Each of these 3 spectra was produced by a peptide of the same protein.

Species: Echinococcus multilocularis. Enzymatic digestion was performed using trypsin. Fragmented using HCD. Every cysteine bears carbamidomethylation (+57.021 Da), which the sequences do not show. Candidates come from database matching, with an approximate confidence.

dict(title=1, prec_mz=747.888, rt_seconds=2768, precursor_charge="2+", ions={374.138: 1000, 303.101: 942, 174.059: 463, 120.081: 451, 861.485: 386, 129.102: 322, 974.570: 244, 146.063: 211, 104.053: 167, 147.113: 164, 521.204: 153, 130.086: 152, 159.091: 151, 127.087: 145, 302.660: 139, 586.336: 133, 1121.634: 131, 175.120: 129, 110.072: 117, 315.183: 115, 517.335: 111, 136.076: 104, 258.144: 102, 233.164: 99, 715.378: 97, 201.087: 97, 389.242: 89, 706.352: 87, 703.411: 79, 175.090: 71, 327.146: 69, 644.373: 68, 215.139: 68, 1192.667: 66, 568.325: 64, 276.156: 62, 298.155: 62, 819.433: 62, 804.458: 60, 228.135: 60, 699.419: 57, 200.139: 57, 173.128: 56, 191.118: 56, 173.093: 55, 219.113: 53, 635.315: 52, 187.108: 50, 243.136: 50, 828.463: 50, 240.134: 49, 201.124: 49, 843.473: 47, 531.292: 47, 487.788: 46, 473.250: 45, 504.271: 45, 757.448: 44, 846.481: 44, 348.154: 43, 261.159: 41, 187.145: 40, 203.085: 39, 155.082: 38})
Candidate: [Acetyl]-MEAFLGTWKLEK (99%)
Assigned peaks: 374.138 (b3); 303.101 (b2); 174.059 (b1); 120.081 (immonium F); 861.485 (y7); 129.102 (y1-H2O); 974.570 (y8); 146.063 (a1); 104.053 (immonium M); 147.113 (y1); 521.204 (b4); 130.086 (y1-NH3); 159.091 (immonium W); 1121.634 (y9); 315.183 (int. WK); 517.335 (y4); 258.144 (y2-H2O); 233.164 (int. FL-CO); 201.087 (int. EA); 389.242 (y3); 703.411 (y5); 215.139 (int. LE-CO); 1192.667 (y10); 276.156 (y2); 804.458 (y6); 191.118 (int. AF-CO); 173.093 (int. EA-CO); 219.113 (int. AF); 243.136 (int. LE); 843.473 (y7-H2O); 487.788 (y8++); 473.250 (int. GTWK); 348.154 (int. EAF); 261.159 (int. FL)

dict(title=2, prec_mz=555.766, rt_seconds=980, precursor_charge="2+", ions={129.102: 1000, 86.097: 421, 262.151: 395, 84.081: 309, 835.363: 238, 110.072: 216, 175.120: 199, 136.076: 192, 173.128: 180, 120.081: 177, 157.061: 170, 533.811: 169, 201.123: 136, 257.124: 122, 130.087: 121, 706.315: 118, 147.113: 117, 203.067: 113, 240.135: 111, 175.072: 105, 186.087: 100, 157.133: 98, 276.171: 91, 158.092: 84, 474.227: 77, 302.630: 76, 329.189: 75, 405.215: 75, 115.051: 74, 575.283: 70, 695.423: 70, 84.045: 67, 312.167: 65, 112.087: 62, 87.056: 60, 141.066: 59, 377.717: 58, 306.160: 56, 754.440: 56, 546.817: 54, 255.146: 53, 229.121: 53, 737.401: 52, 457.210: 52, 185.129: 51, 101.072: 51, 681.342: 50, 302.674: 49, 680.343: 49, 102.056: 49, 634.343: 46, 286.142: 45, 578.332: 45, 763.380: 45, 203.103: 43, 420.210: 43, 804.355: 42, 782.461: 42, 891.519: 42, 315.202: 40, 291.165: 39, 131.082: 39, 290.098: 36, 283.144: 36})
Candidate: FKEMTPDSR (98%)
Assigned peaks: 262.151 (y2); 84.081 (immonium K-NH3); 835.363 (y7); 175.120 (y1); 120.081 (immonium F); 706.315 (y6); 276.171 (b2); 158.092 (y1-NH3); 474.227 (y4); 405.215 (b3); 575.283 (y5); 84.045 (immonium E-H2O); 112.087 (immonium R-NH3); 457.210 (y4-NH3); 102.056 (immonium E)

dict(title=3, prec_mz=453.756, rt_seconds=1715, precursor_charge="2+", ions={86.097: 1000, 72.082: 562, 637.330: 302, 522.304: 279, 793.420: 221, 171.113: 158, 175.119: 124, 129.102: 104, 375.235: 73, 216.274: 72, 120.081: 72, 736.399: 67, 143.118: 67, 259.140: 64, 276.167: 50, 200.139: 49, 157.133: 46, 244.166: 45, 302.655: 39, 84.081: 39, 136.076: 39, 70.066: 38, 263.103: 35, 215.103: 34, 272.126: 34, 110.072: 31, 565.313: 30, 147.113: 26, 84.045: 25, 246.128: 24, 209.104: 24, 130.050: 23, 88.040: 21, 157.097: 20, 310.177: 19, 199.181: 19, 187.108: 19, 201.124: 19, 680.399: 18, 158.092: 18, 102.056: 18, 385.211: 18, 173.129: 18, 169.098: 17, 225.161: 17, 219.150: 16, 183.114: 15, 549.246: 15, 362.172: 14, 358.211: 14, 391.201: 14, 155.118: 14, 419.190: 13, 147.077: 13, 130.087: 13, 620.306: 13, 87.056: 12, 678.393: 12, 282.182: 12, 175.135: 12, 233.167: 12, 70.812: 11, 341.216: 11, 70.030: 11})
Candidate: LGVDFVTR (99%)
Assigned peaks: 86.097 (immonium L/I); 72.082 (immonium V); 637.330 (y5); 522.304 (y4); 793.420 (y7); 171.113 (b2); 175.119 (y1); 129.102 (int. GV-CO); 375.235 (y3); 120.081 (immonium F); 736.399 (y6); 143.118 (a2); 259.140 (y2-NH3); 276.167 (y2); 263.103 (int. DF); 215.103 (int. VD); 272.126 (int. GVD); 88.040 (immonium D); 157.097 (int. GV); 187.108 (int. VD-CO); 201.124 (int. VT); 158.092 (y1-NH3); 385.211 (b4); 173.129 (int. VT-CO); 183.114 (int. VT-H2O); 362.172 (int. VDF); 358.211 (y3-NH3); 419.190 (int. GVDF); 620.306 (y5-NH3)

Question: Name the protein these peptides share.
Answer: FABP1 (EmuJ_000550000, A0A068Y4R3).

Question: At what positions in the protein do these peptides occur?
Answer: MEAFLGTWKLEK (1-12), LGVDFVTR (23-30), FKEMTPDSR (71-79).

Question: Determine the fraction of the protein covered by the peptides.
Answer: The protein has 133 residues and they cover 29 of them (22%).